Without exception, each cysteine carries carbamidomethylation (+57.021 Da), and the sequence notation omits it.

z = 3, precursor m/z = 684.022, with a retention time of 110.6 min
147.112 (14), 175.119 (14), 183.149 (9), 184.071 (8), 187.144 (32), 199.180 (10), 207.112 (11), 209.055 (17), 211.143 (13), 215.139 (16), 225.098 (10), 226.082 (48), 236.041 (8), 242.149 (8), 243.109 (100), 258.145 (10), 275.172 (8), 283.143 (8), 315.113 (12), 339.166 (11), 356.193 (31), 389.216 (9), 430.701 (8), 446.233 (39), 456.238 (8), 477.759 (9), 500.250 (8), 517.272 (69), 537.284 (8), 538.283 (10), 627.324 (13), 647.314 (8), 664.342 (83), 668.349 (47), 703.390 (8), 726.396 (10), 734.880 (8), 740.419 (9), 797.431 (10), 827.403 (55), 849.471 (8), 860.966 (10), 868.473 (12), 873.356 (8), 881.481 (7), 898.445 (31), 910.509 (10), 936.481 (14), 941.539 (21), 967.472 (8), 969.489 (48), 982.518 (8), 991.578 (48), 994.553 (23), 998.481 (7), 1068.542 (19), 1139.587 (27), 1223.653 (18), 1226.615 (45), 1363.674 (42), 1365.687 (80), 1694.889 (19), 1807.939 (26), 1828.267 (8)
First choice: NQLALFHSAVAAYFAGNQK (99%)
Modified residues: none
Molecular formula: C94H140N26O26
Calculated mass: 2049.0432 Da
Bond coverage: 15 of 18
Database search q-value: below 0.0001
From protein: Arfaptin-1 (Arfip1, Q9JHU5)
Taxon: Rattus norvegicus
Stretches of unproven order: N1-Q2, A4-F6
Annotated peaks: y1 (147.112), b2-H2O (225.098), b2-NH3 (226.082), int. QL (242.149), b2 (243.109), y2-NH3 (258.145), y2 (275.172), b3-NH3 (339.166), b3 (356.193), y3 (389.216), y4 (446.233), b8++ (456.238), y5-NH3 (500.250), y5 (517.272), y6-NH3 (647.314), y6 (664.342), y7 (827.403), y8 (898.445), y9 (969.489), b9 (982.518), y10 (1068.542), y11 (1139.587), b12 (1223.653), y12 (1226.615), y13 (1363.674), y16 (1694.889), y17 (1807.939)

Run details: The sample was obtained from Rattus norvegicus. For digestion, trypsin was used. Spectrometer: Q Exactive.